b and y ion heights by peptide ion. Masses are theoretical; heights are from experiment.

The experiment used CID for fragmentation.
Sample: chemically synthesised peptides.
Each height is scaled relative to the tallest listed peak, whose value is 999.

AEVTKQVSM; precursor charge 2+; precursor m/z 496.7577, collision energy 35
150.058(161) = y1, 201.087(519) = b2, 237.090(659) = y2, 265.153(6) = b5^2, 300.155(219) = b3,
329.182(16) = b6^2, 336.159(48) = y3, 347.184(16) = y6^2, 378.716(31) = b7^2, 396.718(358) = y7^2,
401.203(150) = b4, 422.232(185) = b8^2, 461.239(42) = y8^2, 464.217(245) = y4, 529.298(55) = b5,
592.312(236) = y5, 657.357(82) = b6, 693.360(683) = y6, 756.425(999) = b7, 792.428(848) = y7,
843.457(552) = b8, 921.471(3) = y8

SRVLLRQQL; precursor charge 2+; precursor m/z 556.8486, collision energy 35
244.140(327) = b2, 260.160(42) = y2, 285.192(32) = b5^2, 329.206(7) = y5^2, 343.209(94) = b3,
363.243(374) = b6^2, 388.219(53) = y3, 427.272(516) = b7^2, 435.282(49) = y7^2, 456.293(376) = b4,
491.301(999) = b8^2, 513.333(111) = y8^2, 544.320(334) = y4, 569.377(580) = b5, 657.404(431) = y5,
725.478(210) = b6, 770.488(545) = y6, 853.537(39) = b7, 869.557(899) = y7

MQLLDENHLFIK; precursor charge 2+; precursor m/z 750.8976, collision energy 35
260.106(395) = b2, 260.197(395) = y2, 373.190(379) = b3, 386.229(1) = y6^2, 407.265(212) = y3,
450.751(3) = y7^2, 486.274(61) = b4, 491.227(13) = b8^2, 508.264(47) = y8^2, 520.349(168) = y4,
547.769(20) = b9^2, 564.806(71) = y9^2, 601.301(110) = b5, 621.303(722) = b10^2, 621.348(722) = y10^2,
657.408(166) = y5, 685.377(143) = y11^2, 730.344(40) = b6, 771.451(167) = y6, 844.387(22) = b7,
900.494(377) = y7, 981.446(157) = b8, 1015.521(939) = y8, 1094.530(327) = b9, 1128.605(784) = y9,
1241.598(999) = b10, 1241.689(999) = y10, 1354.682(295) = b11, 1369.747(17) = y11

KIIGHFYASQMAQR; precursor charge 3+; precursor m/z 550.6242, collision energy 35
175.119(50) = y1, 178.139(4) = b3^2, 242.186(24) = b2, 253.131(18) = y4^2, 275.179(34) = b5^2,
303.178(75) = y2, 317.160(16) = y5^2, 348.713(64) = b6^2, 355.270(25) = b3, 360.677(46) = y6^2,
374.215(320) = y3, 396.195(19) = y7^2, 412.292(25) = b4, 430.245(172) = b7^2, 465.763(211) = b8^2,
477.727(44) = y8^2, 505.255(465) = y4, 509.279(218) = b9^2, 549.351(3) = b5, 551.261(2) = y9^2,
573.309(180) = b10^2, 619.790(58) = y10^2, 633.314(217) = y5, 638.829(283) = b11^2, 648.301(141) = y11^2,
674.348(147) = b12^2, 696.419(176) = b6, 704.843(599) = y12^2, 720.346(418) = y6, 738.377(105) = b13^2,
761.385(999) = y13^2, 791.383(404) = y7, 859.482(39) = b7, 930.520(70) = b8, 954.446(157) = y8,
1017.552(27) = b9, 1101.515(43) = y9, 1145.610(12) = b10, 1238.573(1) = y10, 1276.651(1) = b11,
1295.595(3) = y11, 1347.688(2) = b12

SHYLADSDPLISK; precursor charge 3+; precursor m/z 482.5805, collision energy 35
147.113(26) = y1, 225.098(20) = b2, 234.145(116) = y2, 251.126(4) = b4^2, 279.186(617) = y5^2,
286.645(61) = b5^2, 336.700(60) = y6^2, 344.158(128) = b6^2, 347.229(81) = y3, 380.216(159) = y7^2,
387.674(227) = b7^2, 388.162(227) = b3, 437.729(142) = y8^2, 445.188(605) = b8^2, 460.313(81) = y4,
473.248(182) = y9^2, 493.714(20) = b9^2, 501.246(112) = b4, 550.256(50) = b10^2, 557.366(999) = y5,
572.283(212) = b5, 606.798(200) = b11^2, 611.322(11) = y11^2, 650.314(54) = b12^2, 672.393(138) = y6,
687.310(149) = b6, 759.425(80) = y7, 774.342(33) = b7, 874.452(33) = y8, 889.369(104) = b8,
945.489(2) = y9, 1058.573(1) = y10, 1099.505(4) = b10

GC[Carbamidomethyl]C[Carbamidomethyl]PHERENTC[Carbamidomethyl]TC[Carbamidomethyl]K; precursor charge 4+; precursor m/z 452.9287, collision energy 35
147.113(2) = y1, 204.599(1) = y3^2, 218.059(49) = b2, 284.615(3) = y4^2, 306.604(3) = b5^2,
307.143(1) = y2, 335.138(5) = y5^2, 356.824(4) = y8^3, 378.090(8) = b3, 380.815(2) = b9^3,
392.160(2) = y6^2, 399.838(2) = y9^3, 408.191(26) = y3, 414.498(7) = b10^3, 445.524(233) = y10^3,
467.841(2) = b11^3, 475.143(1) = b4, 477.875(107) = y11^3, 513.698(4) = b8^2, 531.219(999) = y12^3,
534.732(11) = y8^2, 554.867(3) = b13^3, 568.222(10) = y4, 570.719(17) = b9^2, 584.562(75) = y13^3,
599.253(38) = y9^2, 621.243(6) = b10^2, 667.782(58) = y10^2, 701.258(4) = b11^2, 716.309(13) = y11^2,
741.244(1) = b6, 751.782(7) = b12^2, 783.312(1) = y6, 897.345(1) = b7

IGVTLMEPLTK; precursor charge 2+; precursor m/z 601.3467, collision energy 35
171.113(5) = b2, 248.160(23) = y2, 270.181(71) = b3, 294.174(1) = y5^2, 359.694(1) = y6^2,
361.245(5) = y3, 371.229(158) = b4, 416.236(13) = y7^2, 458.297(355) = y4, 484.313(302) = b5,
516.294(128) = y9^2, 544.805(8) = y10^2, 587.340(355) = y5, 615.353(83) = b6, 718.380(999) = y6,
744.396(172) = b7, 831.464(386) = y7, 841.449(4) = b8, 932.512(558) = y8, 954.533(40) = b9,
1031.581(52) = y9, 1055.581(68) = b10, 1088.602(74) = y10

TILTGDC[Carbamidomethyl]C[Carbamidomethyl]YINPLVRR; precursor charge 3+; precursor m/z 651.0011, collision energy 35
215.139(72) = b2, 272.190(1) = y4^2, 320.716(2) = y5^2, 328.223(24) = b3, 331.220(2) = y2,
377.738(3) = y6^2, 429.271(22) = b4, 430.288(5) = y3, 434.280(2) = y7^2, 486.292(4) = b5,
515.811(5) = y8^2, 595.827(6) = y9^2, 601.319(8) = b6, 675.842(34) = y10^2, 733.356(198) = y11^2,
761.866(157) = y12^2, 812.390(512) = y13^2, 867.552(2) = y7, 868.932(999) = y14^2, 921.380(1) = b8,
925.474(4) = y15^2, 1030.616(1) = y8, 1084.444(1) = b9, 1190.646(1) = y9, 1350.677(1) = y10,
1521.708(1) = b13

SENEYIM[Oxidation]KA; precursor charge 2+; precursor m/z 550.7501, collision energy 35
217.082(293) = b2, 218.150(216) = y2, 239.638(1) = y4^2, 321.170(1) = y5^2, 331.125(46) = b3,
365.185(434) = y3, 385.691(2) = y6^2, 442.713(335) = y7^2, 460.167(220) = b4, 478.269(382) = y4,
506.226(166) = b8^2, 507.234(34) = y8^2, 623.231(179) = b5, 641.333(534) = y5, 736.315(206) = b6,
770.375(221) = y6, 883.350(316) = b7, 884.418(999) = y7, 1011.445(6) = b8, 1013.461(2) = y8